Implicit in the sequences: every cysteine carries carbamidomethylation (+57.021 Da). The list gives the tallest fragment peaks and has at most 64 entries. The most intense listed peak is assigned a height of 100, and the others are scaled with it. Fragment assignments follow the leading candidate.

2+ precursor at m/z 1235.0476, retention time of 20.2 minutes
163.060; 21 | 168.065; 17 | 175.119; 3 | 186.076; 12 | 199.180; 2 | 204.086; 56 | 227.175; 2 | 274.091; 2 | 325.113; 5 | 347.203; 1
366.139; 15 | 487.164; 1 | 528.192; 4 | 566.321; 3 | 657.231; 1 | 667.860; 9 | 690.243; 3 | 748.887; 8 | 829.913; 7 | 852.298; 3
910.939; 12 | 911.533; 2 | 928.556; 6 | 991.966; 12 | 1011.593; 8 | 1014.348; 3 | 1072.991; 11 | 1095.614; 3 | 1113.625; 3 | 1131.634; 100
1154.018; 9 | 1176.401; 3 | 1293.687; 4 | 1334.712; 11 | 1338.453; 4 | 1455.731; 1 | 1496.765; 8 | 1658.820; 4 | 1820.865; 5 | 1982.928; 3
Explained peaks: HexNAc-2H2O 168.065 | y1 175.119 | HexNAc-H2O 186.076 | a2 199.180 | HexNAc 204.086 | b2 227.175 | y3 347.203 | HexHexNAc 366.139 | Hex2HexNAc 528.192 | Y1++ 566.321 | Y2++ 667.860 | Y3++ 748.887 | Y4++ 829.913 | Y5++ 910.939 | Y0 928.556 | Y1 1131.634 | Y2 1334.712 | Y3 1496.765 | Y4 1658.820 | Y5 1820.865
What it could be:
  IILN(+1540.53)QTAR, probable, 90%
Calculated mass: 2468.0787 Da
Explained intensity: 74%
Backbone bonds with an ion: 3 of 7
Stretches of unproven order: L3-Q5, T6-A7

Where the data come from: Digestion of the proteins employed trypsin. Fragmentation was carried out by HCD.